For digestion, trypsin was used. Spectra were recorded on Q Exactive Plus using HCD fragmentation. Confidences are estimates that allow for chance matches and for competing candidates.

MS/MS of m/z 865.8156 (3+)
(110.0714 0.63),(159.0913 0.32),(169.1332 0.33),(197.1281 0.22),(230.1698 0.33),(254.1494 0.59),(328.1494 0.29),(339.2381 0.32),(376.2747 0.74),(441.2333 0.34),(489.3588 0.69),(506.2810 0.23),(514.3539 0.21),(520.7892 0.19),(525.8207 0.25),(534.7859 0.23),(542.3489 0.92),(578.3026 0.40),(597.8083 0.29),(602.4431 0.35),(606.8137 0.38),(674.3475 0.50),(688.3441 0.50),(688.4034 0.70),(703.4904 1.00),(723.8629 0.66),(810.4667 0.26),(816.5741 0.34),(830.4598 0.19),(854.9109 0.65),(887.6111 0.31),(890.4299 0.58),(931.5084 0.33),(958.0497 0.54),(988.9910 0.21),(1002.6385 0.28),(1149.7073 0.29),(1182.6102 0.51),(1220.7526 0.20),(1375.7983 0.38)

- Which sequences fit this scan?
  [TMT6plex]-EFPLNTHSGYAFDAITLLK[TMT6plex] (99%)

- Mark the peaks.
  y1 = 376.2747 | y2 = 489.3588 | y3 = 602.4431 | y4 = 703.4904 | y5 = 816.5741 | y6 = 887.6111 | y7 = 1002.6385 | y8 = 1149.7073 | y9 = 1220.7526 | b2 = 506.2810 | b5 = 830.4598 | b6 = 931.5084 | b7++ = 534.7859 | b8++ = 578.3026 | b9++ = 606.8137 | b10++ = 688.3441 | b11++ = 723.8629 | b13++ = 854.9109 | b14++ = 890.4299 | b9-H2O++ = 597.8083 | b16-NH3++ = 988.9910 | immonium H = 110.0714 | tag ion = 230.1698

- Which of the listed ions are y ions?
  y1, y2, y3, y4, y5, y6, y7, y8 and y9.

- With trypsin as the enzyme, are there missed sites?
  Zero.

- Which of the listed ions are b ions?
  b2, b5, b6, b7, b8, b9, b10, b11, b13 and b14.